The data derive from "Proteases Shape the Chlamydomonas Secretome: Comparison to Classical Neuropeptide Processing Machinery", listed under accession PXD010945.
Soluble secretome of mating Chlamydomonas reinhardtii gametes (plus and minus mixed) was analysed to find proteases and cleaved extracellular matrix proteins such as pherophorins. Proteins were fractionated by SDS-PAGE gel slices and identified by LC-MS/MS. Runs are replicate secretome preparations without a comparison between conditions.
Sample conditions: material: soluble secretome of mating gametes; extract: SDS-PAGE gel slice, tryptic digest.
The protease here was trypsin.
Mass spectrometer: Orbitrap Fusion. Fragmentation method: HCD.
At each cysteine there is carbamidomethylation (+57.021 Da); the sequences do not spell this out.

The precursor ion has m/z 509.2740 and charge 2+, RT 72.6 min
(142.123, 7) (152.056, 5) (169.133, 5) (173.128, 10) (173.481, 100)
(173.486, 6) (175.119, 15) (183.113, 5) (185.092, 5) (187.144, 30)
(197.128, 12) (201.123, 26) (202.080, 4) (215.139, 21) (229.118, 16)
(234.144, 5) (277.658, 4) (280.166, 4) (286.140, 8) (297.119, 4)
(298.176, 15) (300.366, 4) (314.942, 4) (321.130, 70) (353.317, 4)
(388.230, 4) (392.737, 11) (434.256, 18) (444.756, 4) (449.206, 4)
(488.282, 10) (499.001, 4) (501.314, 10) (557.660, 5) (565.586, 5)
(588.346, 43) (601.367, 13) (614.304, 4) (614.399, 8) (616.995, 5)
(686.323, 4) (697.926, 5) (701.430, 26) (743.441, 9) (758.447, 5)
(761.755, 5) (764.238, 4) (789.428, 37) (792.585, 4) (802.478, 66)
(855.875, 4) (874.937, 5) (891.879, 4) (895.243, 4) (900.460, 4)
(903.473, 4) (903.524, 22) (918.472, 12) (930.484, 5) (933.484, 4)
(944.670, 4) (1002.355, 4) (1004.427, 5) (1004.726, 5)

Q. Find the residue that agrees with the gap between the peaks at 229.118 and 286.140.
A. Gap 57.022: glycine (G), residue mass 57.021.

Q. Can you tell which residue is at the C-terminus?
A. Arginine, symbol R.

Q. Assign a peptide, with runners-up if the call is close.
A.
1. VEGMLDVVR (confident, 99%)

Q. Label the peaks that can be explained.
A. 175.119 (y(1)), 488.282 (y(4)), 601.367 (y(5)), 789.428 (y(7)), 918.472 (y(8)), 229.118 (b(2)), 286.140 (b(3)), 900.460 (y(8)-H2O), 201.123 (a(2))
Probable second peptide in the scan: ITTLSLNVR, charge 2, m/z 508.81; its peaks: 215.139 (b(2)), 388.230 (y(3)), 501.314 (y(4)), 588.346 (y(5)), 701.430 (y(6)), 802.478 (y(7)), 903.524 (y(8))